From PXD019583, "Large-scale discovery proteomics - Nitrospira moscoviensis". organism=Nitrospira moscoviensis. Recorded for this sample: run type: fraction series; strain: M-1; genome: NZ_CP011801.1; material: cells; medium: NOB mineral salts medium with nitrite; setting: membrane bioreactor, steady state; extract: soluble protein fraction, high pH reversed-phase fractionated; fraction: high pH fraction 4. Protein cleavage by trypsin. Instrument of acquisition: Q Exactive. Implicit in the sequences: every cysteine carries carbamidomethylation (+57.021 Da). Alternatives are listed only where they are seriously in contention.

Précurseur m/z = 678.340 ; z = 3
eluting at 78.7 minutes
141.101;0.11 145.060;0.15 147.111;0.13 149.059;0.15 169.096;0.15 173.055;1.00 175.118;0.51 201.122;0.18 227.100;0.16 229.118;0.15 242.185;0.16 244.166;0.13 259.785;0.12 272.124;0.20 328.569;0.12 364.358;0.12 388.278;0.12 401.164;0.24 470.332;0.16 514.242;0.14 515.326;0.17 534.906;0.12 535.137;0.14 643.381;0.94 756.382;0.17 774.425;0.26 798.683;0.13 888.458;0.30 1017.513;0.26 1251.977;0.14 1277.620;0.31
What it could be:
- (+43.01)-EVELKNPYENMGAQLVR | 0.90
Molecular formula: C87H141N25O29S; Backbone bonds with an ion: 11 of 16; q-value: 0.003; Protein: Chaperonin GroEL (groEL, A0A0K2G9S5); Residues: 58-74; Organism: Nitrospira moscoviensis
Fragment assignments:
175.118  y(1)
515.326  y(4)
643.381  y(6)
774.425  y(7)
888.458  y(8)
1017.513  y(9)
1277.620  y(11)
173.055  b(1)
272.124  b(2)
401.164  b(3)
514.242  b(4)
756.382  b(6)
145.060  a(1)
201.122  VE-CO internal
229.118  VE internal
242.185  LK internal